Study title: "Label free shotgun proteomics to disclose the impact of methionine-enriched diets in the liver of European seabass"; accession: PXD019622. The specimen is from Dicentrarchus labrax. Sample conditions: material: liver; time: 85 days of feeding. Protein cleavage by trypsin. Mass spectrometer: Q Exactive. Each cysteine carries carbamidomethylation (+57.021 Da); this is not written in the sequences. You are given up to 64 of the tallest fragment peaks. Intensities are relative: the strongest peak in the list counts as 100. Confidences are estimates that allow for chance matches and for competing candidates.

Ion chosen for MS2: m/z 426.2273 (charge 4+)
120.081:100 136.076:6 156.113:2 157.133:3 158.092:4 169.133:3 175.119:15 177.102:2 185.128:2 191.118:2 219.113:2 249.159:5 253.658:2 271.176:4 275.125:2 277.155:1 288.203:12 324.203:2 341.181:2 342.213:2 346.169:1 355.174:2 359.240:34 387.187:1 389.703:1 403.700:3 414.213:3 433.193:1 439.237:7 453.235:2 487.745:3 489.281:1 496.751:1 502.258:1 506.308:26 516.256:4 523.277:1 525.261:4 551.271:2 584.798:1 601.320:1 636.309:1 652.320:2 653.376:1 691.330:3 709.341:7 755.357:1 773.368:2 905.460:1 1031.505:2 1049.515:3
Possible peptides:
#1 LYHHTGPVSGFFALR - 0.99
Modifications: none; Chemical formula: C81H116N22O19; Mass error: +0.8 ppm; Intensity explained: 91%; Cleavages seen: 13 of 14; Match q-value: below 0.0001; Measured neutral mass: 1700.880 Da
Matched peaks:
120.081 100 imm(F)
136.076 6 imm(Y)
156.113 2 unknown
157.133 3 AL-CO internal
158.092 4 y1-NH3
169.133 3 unknown
175.119 15 y1
177.102 2 unknown
185.128 2 AL internal
191.118 2 FA-CO internal
219.113 2 FA internal
249.159 5 a2
253.658 2 y4^2
271.176 4 y2-NH3
275.125 2 HH internal
277.155 1 b2
288.203 12 y2
324.203 2 unknown
341.181 2 GPVS internal
342.213 2 y3-NH3
346.169 1 b6-H2O^2
355.174 2 b6^2
359.240 34 y3
387.187 1 unknown
389.703 1 unknown
403.700 3 b7^2
414.213 3 b3
433.193 1 HHTG internal
439.237 7 unknown
453.235 2 b8^2
487.745 3 b9-H2O^2
489.281 1 y4-NH3
496.751 1 b9^2
502.258 1 unknown
506.308 26 y4
516.256 4 b10-H2O^2
523.277 1 a4
525.261 4 b10^2
551.271 2 b4
584.798 1 unknown
601.320 1 unknown
636.309 1 unknown
652.320 2 b5
653.376 1 y5
691.330 3 b6-H2O
709.341 7 b6
755.357 1 unknown
773.368 2 unknown
905.460 1 b8
1031.505 2 b10-H2O
1049.515 3 b10